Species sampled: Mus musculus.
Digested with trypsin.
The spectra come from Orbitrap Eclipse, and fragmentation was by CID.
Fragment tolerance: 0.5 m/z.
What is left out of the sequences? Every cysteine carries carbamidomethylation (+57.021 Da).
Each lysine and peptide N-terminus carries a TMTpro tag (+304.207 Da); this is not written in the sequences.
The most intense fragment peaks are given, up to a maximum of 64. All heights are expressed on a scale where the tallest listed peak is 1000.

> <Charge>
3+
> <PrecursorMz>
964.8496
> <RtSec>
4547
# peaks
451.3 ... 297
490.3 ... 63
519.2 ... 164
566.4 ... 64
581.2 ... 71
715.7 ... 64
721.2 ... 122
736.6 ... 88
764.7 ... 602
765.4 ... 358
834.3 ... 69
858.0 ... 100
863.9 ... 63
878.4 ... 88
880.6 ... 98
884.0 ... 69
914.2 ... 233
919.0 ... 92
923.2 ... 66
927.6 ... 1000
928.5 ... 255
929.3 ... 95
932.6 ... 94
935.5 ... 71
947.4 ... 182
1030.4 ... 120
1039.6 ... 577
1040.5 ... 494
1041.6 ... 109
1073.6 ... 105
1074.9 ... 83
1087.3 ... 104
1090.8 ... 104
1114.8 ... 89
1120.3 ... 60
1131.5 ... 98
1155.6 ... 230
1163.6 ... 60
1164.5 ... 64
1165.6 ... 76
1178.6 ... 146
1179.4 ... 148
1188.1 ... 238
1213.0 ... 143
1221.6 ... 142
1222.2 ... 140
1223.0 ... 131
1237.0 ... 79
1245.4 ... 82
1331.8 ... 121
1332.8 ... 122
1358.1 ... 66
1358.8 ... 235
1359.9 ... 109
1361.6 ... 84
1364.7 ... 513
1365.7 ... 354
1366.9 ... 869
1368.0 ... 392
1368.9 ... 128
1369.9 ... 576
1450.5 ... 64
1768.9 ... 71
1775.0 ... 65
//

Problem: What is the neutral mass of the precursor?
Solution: The calculation (m/z − 1.00728) × 3 returns 2891.527 Da.

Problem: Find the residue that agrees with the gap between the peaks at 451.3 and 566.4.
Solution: The gap comes to 115.1. The residue that fits is aspartate (D), residue mass 115.0.

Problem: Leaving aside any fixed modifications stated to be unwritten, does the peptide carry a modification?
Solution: No reportable modification.

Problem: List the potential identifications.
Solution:
  VDSDITNEADGKPQTFDK (99%)

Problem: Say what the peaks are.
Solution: {"b12^2": 927.6, "y6": 1039.6, "b10": 1364.7, "y8^2": 765.4, "b10 isotope": 1365.7, "y1": 451.3, "y16^2": 1188.1, "b2": 519.2, "b8": 1178.6, "b17^2": 1221.6, "b4": 721.2, "y13^2": 1030.4, "b15^2": 1090.8, "y10^2": 858.0, "y7^2": 736.6, "y17^2": 1245.4, "b6": 935.5, "y2": 566.4, "b16^2": 1164.5}